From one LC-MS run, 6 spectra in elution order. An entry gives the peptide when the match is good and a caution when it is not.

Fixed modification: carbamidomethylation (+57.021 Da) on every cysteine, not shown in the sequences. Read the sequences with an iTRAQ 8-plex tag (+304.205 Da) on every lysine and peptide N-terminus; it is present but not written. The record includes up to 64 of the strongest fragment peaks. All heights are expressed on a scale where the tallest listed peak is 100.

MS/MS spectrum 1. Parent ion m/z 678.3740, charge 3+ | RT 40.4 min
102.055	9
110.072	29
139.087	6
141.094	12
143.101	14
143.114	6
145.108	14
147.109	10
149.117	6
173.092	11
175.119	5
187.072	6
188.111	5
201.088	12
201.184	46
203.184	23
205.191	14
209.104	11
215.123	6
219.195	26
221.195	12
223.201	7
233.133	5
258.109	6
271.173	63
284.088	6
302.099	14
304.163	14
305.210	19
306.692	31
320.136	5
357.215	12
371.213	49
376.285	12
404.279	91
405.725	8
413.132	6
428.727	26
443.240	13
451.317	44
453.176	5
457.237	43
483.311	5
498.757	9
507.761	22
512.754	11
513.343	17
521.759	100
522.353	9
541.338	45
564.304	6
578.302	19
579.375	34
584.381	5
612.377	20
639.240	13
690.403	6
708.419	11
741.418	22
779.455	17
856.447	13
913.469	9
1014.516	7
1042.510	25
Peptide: VHAEN[Deamidated]GELVAEGAK (90%)
Explained peaks: 102.055: imm(E) | 110.072: imm(H) | 173.092: internal AE-CO | 187.072: internal GE | 201.088: internal AE | 209.104: internal HA | 258.109: internal AEG | 271.173: b2 2+ | 284.088: internal EN[Deamidated]G-H2O | 302.099: internal EN[Deamidated]G | 305.210: whole tag | 306.692: b3 2+ | 371.213: b4 2+ | 376.285: a1 | 404.279: b1 | 428.727: b5 2+ | 451.317: y1 | 453.176: internal HAEN[Deamidated] | 457.237: b6 2+ | 512.754: b7-H2O 2+ | 513.343: a2 | 521.759: b7 2+ | 522.353: y2 | 541.338: b2 | 578.302: b8 2+ | 579.375: y3 | 584.381: a3 | 612.377: b3 | 690.403: y4-H2O | 708.419: y4 | 741.418: b4 | 779.455: y5 | 856.447: b5 | 913.469: b6 | 1014.516: a7 | 1042.510: b7

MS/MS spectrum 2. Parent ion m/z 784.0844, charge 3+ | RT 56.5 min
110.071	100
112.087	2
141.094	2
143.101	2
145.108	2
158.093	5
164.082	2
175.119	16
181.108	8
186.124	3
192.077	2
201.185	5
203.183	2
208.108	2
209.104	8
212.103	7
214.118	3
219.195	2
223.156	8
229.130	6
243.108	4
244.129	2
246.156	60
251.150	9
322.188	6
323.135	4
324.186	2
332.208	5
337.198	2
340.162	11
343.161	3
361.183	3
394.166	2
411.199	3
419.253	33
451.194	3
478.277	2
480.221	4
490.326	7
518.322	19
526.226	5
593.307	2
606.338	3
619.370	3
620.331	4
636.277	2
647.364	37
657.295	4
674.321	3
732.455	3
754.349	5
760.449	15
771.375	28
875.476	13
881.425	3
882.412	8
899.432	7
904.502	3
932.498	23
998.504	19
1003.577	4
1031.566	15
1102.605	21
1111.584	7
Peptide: NVELN[Deamidated]GVAHLVQPNQADAR (99%)
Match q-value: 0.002
Explained peaks: 110.071: imm(H) | 112.087: imm(R-NH3) | 158.093: y1-NH3 | 175.119: y1 | 181.108: internal AH-CO | 209.104: internal AH | 212.103: internal PN | 223.156: internal HL-CO | 229.130: y2-NH3 | 243.108: internal NQ | 246.156: y2 | 251.150: internal HL | 322.188: internal AHL | 340.162: internal QPN | 343.161: internal N[Deamidated]GVA | 361.183: y3 | 411.199: internal PNQA | 419.253: b1 | 478.277: internal HLVQ | 490.326: a2 | 518.322: b2 | 526.226: internal PNQAD | 619.370: a3 | 620.331: b9 2+ | 647.364: b3 | 657.295: y6-NH3 | 674.321: y6 | 732.455: a4 | 754.349: y7-NH3 | 760.449: b4 | 771.375: y7 | 875.476: b5 | 881.425: y8-H2O | 882.412: y8-NH3 | 899.432: y8 | 904.502: a6 | 932.498: b6 | 998.504: y9 | 1003.577: a7 | 1031.566: b7 | 1102.605: b8 | 1111.584: y10

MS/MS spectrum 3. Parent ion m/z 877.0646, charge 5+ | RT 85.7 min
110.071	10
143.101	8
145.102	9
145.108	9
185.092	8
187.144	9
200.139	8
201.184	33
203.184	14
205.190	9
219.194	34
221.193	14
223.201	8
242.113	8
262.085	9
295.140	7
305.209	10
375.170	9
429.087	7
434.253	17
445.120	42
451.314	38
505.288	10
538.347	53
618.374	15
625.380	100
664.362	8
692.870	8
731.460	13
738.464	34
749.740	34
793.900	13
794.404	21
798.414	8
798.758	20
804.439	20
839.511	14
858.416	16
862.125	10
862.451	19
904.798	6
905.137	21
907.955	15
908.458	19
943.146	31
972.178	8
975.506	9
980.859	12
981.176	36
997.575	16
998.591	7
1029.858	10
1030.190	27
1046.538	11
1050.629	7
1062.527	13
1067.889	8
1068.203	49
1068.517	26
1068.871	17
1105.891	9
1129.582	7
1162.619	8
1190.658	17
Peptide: EALLSSAVDHGSDEVKFWQDLM[Oxidation]NIAGTTLSSK isolated at M+3 (55%); or EALLSSAVDHGSDEVKFW[Oxidation]QDLMNIAGTTLSSK isolated at M+3 (20%); or EALLSSAVDHGSDEVKFWQDLM[Oxidation]N[Deamidated]IAGTTLSSK isolated at M+2 (20%)
Explained peaks (best match): 110.071: imm(H) | 262.085: internal M[Oxidation]N | 305.209: whole tag | 375.170: internal LM[Oxidation]N | 434.253: b1 | 451.314: y1 | 505.288: b2 | 538.347: y2 | 618.374: b3 | 625.380: y3 | 664.362: b10 2+ | 692.870: b11 2+ | 731.460: b4 | 738.464: y4 | 749.740: b16 3+ | 793.900: b13 2+ | 794.404: b13 2+ isotope | 798.758: b17 3+ | 839.511: y5 | 858.416: b14 2+ | 907.955: b15 2+ | 908.458: b15 2+ isotope | 997.575: y7 | 998.591: y7 isotope | 1190.658: b9

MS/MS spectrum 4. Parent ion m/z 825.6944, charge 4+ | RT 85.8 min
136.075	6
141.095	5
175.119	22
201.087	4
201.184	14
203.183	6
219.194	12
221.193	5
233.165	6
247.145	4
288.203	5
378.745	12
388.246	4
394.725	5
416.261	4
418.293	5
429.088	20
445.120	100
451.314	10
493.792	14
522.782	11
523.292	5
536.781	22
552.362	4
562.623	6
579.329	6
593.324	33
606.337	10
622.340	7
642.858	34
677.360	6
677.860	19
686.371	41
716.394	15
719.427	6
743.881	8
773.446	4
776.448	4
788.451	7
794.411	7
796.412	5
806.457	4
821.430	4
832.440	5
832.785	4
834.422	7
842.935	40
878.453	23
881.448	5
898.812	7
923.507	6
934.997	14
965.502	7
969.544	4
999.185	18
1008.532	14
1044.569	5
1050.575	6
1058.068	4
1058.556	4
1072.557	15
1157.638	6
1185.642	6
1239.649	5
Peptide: none found

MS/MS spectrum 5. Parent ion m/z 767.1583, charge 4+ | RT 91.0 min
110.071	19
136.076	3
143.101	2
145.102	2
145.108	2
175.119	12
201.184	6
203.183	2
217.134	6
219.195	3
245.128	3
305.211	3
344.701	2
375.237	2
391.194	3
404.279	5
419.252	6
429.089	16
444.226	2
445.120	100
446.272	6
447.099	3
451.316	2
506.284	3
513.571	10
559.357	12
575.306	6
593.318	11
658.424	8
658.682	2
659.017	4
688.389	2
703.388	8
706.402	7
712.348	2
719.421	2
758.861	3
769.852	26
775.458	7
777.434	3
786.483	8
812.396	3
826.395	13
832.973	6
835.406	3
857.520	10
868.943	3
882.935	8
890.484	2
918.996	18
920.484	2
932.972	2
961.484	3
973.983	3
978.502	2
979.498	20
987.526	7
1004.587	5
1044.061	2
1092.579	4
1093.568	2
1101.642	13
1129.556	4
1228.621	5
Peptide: NSSIASDIHGDDLIVTPFAQVLASLR and a sodium ion in place of a proton (+21.982 Da), position not fixed by the fragments (90%)
Explained peaks: 110.071: imm(H) | 175.119: y1 | 217.134: internal PF-CO | 245.128: internal PF | 305.211: whole tag | 375.237: y3 | 419.252: b1 | 444.226: internal PFAQ | 446.272: y4 | 506.284: b2 | 559.357: y5 | 575.306: b3-H2O | 593.318: b3 | 658.424: y6 | 658.682: y18 3+ | 659.017: y18 3+ isotope | 688.389: b4-H2O | 706.402: b4 | 769.852: b12 2+ | 777.434: b5 | 786.483: y7 | 826.395: b13 2+ | 832.973: y15 2+ | 857.520: y8 | 882.935: b14 2+ | 890.484: y16 2+ | 918.996: y17 2+ | 961.484: b7-H2O | 973.983: b16-H2O 2+ | 979.498: b7 | 987.526: y18 2+ | 1004.587: y9 | 1044.061: y19 2+ | 1092.579: b8 | 1093.568: b8 isotope | 1101.642: y10

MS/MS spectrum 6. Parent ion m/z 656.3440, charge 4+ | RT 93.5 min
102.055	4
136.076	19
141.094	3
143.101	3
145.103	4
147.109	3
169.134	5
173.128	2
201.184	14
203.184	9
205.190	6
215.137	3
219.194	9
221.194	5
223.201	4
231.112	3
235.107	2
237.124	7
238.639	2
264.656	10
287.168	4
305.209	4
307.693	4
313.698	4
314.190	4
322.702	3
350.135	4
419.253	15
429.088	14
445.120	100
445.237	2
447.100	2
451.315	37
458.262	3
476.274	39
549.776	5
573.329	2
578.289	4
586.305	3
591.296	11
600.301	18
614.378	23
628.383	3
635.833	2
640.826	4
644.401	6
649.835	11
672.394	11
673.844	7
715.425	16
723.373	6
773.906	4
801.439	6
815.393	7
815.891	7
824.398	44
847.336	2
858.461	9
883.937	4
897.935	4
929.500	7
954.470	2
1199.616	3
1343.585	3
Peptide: NGPVEGAFTVFSDFLTYK, carrying a sodium ion in place of a proton (+21.982 Da) at an undetermined site (90%)
Explained peaks: 102.055: imm(E) | 136.076: imm(Y) | 215.137: internal LT | 235.107: internal FS | 305.209: whole tag | 307.693: y2 2+ | 419.253: b1 | 451.315: y1 | 458.262: b2-H2O | 476.274: b2 | 573.329: b3 | 614.378: y2 | 644.401: a4 | 672.394: b4 | 673.844: y8 2+ | 715.425: y3 | 723.373: y9 2+ | 773.906: y10 2+ | 801.439: b5 | 858.461: b6 | 929.500: b7 | 1199.616: y7

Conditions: The sample material stems from Rattus rattus. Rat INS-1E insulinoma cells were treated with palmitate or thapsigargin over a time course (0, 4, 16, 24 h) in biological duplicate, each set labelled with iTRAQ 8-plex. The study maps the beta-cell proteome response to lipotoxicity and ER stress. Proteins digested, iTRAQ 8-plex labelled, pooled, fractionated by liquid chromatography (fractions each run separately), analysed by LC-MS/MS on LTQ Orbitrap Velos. Conditions of this sample: material: INS-1E insulinoma cells; strain: INS-1E. Digest: trypsin. Instrument: LTQ Orbitrap Velos, HCD.